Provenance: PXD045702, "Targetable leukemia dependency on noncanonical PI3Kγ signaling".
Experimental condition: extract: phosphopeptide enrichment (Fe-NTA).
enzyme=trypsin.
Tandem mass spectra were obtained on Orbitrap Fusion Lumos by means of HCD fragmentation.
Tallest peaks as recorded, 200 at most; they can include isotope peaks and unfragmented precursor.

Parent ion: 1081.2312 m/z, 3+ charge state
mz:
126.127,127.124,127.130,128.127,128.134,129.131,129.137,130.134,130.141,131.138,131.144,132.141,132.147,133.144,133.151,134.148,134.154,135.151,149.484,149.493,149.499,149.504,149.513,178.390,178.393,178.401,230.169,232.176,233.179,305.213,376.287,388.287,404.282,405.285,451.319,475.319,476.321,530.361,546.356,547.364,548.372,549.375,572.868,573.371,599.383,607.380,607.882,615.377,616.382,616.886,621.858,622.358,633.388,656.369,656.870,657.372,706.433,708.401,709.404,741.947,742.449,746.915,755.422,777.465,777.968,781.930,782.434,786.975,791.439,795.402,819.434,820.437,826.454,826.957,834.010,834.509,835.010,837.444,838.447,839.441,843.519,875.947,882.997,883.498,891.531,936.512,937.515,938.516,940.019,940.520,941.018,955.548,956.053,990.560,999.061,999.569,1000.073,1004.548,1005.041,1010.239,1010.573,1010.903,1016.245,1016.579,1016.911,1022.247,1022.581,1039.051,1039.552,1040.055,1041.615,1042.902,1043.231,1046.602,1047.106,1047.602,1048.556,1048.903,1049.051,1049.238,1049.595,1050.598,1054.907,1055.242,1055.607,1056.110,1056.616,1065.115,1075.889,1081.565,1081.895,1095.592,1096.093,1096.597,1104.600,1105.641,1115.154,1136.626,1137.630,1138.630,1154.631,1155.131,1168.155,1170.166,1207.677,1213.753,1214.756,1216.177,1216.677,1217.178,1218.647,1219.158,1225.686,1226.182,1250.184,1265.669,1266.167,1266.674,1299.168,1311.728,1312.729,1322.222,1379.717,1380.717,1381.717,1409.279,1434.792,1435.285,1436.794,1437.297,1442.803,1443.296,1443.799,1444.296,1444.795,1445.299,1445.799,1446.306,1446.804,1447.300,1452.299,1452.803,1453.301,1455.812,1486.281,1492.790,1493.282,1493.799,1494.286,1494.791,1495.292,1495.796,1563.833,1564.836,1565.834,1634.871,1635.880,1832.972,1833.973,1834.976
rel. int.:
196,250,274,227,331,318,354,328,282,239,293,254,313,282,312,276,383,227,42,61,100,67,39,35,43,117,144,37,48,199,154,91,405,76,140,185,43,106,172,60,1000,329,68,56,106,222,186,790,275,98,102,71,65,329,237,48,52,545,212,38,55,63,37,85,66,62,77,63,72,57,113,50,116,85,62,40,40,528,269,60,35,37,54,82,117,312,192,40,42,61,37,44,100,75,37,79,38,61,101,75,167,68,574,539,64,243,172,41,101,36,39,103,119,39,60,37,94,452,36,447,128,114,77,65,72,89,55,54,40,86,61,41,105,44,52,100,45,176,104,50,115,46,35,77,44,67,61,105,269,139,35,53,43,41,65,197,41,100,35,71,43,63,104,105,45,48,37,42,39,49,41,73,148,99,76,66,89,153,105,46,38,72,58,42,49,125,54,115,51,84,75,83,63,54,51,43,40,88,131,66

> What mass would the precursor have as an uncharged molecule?
3240.672 Da, where the mass equals 3 times (m/z − 1.00728).

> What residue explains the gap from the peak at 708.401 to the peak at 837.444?
The distance between the peaks is 129.043, which fits the residue mass of glutamate (E), 129.043.

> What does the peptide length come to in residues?
Residues: 21.

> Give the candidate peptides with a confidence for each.
[+304.2071]-VAAS[+79.9663]PK[+304.2071]S[+79.9663]PTAALNESLVEC[+57.0215]PK[+304.2071], 0.99

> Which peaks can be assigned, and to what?
451.319: y1
548.372: y2
708.401: y3
837.444: y4
936.512: y5
1049.595: y6
1136.626: y7
1265.669: y8
1379.717: y9
1492.790: y10
1563.833: y11
1634.871: y12
1832.972: y14
404.282: b1
475.319: b2
546.356: b3
621.858: b6++
530.361: y2-H2O
819.434: y4-H2O
1216.177: y17-H3PO4++
615.377: b4-H3PO4
1225.686: b6-NH3
572.868: b6-H3PO4++
1311.728: b7-H3PO4
656.369: b7-H3PO4++
755.422: b9-H3PO4++
795.402: b9-H2O++
826.454: b11-H3PO4++
882.997: b12-H3PO4++
940.019: b13-H3PO4++
1004.548: b14-H3PO4++
1104.600: b16-H3PO4++
1218.647: b18-H3PO4++
376.287: a1
305.213: cleaved tag
126.127: tag reporter
127.124: tag reporter
127.130: tag reporter
128.127: tag reporter
128.134: tag reporter
129.131: tag reporter
129.137: tag reporter
130.134: tag reporter
130.141: tag reporter
131.138: tag reporter
131.144: tag reporter
132.141: tag reporter
132.147: tag reporter
133.144: tag reporter
133.151: tag reporter
134.148: tag reporter
134.154: tag reporter
135.151: tag reporter
405.285: b1 isotope
476.321: b2 isotope
547.364: b3 isotope
549.375: y2 isotope
573.371: b6-H3PO4++ isotope
616.382: b4-H3PO4 isotope
622.358: b6++ isotope
656.870: b7-H3PO4++ isotope
657.372: b7-H3PO4++ 2nd isotope
709.404: y3 isotope
820.437: y4-H2O isotope
826.957: b11-H3PO4++ isotope
838.447: y4 isotope
883.498: b12-H3PO4++ isotope
937.515: y5 isotope
938.516: y5 2nd isotope
940.520: b13-H3PO4++ isotope
941.018: b13-H3PO4++ 2nd isotope
1005.041: b14-H3PO4++ isotope
1050.598: y6 isotope
1137.630: y7 isotope
1138.630: y7 2nd isotope
1216.677: y17-H3PO4++ isotope
1217.178: y17-H3PO4++ 2nd isotope
1219.158: b18-H3PO4++ isotope
1266.674: y8 isotope
1312.729: b7-H3PO4 isotope
1380.717: y9 isotope
1381.717: y9 2nd isotope
1493.799: y10 isotope
1494.791: y10 2nd isotope
1495.796: y10 3rd isotope
1564.836: y11 isotope
1565.834: y11 2nd isotope
1635.880: y12 isotope
1833.973: y14 isotope
1834.976: y14 2nd isotope

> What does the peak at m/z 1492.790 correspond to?
The annotation at m/z 1492.790 is y10, which stands for the last 10 residues (LNESLVECPK), charge 1+.

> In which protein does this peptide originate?
Centrosomal protein of 55 kDa (CEP55, Q53EZ4), residues 422 to 442.

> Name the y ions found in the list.
y1, y2, y3, y4, y5, y6, y7, y8, y9, y10, y11, y12 and y14.

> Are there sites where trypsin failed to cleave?
The number of missed sites is 1: after K6.